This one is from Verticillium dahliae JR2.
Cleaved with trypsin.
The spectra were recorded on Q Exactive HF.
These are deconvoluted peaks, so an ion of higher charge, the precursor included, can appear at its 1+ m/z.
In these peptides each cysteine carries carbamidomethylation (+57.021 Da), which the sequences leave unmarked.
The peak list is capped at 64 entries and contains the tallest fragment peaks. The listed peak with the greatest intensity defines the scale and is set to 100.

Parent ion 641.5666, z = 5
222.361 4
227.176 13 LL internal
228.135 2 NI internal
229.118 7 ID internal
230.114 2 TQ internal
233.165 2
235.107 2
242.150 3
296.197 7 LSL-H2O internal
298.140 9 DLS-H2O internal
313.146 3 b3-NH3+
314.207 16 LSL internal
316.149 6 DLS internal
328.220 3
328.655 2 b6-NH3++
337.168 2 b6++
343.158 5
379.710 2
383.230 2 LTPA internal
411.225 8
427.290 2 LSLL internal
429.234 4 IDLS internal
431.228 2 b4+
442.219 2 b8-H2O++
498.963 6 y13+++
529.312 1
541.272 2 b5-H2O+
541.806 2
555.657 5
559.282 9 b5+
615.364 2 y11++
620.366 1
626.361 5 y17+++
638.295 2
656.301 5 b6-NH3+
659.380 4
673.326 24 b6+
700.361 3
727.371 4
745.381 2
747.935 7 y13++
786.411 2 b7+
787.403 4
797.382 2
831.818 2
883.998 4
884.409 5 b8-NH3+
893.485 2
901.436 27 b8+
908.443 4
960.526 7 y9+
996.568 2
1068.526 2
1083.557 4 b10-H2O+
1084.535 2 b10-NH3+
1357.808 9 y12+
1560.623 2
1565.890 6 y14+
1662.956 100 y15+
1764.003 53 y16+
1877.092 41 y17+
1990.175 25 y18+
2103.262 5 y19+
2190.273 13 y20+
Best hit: NSKTQNIDLSLLLTPAHKLRPGVATFNVR
Estimated confidence: confident
Modifications: none
Theoretical neutral mass: 3202.7939 Da
Error: +0.9 ppm
Intensity explained: 85%
Backbone bonds with an ion: 16 of 28
Residues whose order the peaks leave open: N1-T4, L19-R20, P21-R29